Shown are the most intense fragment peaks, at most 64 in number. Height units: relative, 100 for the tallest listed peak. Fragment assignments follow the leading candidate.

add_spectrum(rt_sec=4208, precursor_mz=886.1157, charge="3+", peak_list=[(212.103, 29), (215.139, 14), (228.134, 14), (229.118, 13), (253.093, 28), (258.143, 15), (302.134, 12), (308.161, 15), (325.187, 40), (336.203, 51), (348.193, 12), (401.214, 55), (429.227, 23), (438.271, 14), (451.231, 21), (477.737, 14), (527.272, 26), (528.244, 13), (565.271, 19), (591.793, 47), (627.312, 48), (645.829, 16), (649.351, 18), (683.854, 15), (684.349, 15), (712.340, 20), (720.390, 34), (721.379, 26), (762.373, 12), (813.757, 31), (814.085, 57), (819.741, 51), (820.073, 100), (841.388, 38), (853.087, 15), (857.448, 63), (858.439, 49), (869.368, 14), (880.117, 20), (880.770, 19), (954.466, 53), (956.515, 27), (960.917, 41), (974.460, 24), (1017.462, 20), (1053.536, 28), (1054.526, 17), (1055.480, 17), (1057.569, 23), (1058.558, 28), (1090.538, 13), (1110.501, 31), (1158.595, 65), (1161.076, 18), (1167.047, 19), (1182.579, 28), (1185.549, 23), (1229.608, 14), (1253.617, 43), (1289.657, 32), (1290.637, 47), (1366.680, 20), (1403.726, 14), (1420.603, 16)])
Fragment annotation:
229.12	internal-VE
253.09	internal-HD
258.14	y2-NH3
336.20	b3
429.23	y8++
451.23	b4
477.74	b8++
527.27	b9++
565.27	b5
591.79	b10++
627.31	b11++
649.35	y6
683.85	b12++
684.35	a6
712.34	b6
720.39	y7
819.74	y22+++
820.07	y22+++ iso1
841.39	b7
857.45	y8
880.12	parent-NH3+++
954.47	b8
956.52	y9
1053.54	b9
1054.53	b19++
1057.57	y10
1182.58	b10
1253.62	b11
1289.66	y12
Sequence: VVHDNFEIVEALMTTVHATTATQK as its M+1 isotope, weak
Precursor neutral mass: 2655.325 Da (M+1 peak)

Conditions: Sample source (organism): Psylliodes chrysocephalus. The sample: material: whole body, adult females (pool of 4). Protease used: trypsin. Fragment spectra were generated by HCD and measured on Q Exactive.